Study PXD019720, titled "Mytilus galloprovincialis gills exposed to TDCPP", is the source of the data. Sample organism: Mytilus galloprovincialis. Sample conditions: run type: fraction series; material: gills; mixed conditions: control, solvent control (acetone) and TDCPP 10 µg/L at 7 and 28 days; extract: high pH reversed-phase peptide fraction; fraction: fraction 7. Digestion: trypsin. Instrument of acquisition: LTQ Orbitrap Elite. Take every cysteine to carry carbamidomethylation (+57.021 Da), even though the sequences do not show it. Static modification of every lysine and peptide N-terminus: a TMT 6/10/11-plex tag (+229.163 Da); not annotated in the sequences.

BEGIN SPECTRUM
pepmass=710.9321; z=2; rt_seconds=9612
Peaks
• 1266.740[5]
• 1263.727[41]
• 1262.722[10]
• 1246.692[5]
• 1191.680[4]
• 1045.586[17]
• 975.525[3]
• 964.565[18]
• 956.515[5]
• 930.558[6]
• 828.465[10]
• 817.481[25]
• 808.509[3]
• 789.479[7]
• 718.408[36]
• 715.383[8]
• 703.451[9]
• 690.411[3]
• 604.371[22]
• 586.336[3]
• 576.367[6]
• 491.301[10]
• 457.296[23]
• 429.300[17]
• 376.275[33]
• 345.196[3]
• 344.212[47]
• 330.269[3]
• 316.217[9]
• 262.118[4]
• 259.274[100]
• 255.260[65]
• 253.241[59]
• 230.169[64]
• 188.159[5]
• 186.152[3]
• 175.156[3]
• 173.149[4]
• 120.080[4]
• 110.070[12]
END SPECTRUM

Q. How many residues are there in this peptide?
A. Number of residues: 8.

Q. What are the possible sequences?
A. NIFNVLDK
Conf.: near certain
Runners-up: none found

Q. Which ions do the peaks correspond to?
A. y1 376.275; y2 491.301; y4 703.451; y6 964.565; b1 344.212; b2 457.296; b4 718.408; b5 817.481; b6 930.558; b7 1045.586; a1 316.217; a2 429.300; a3 576.367; a4 690.411; a5 789.479; Imm-F 120.080; intact tag 230.169
Likely also present: NIEELQNHILAFTK [z=3] - b3 586.336; b4 715.383; y5 808.509; b5 828.465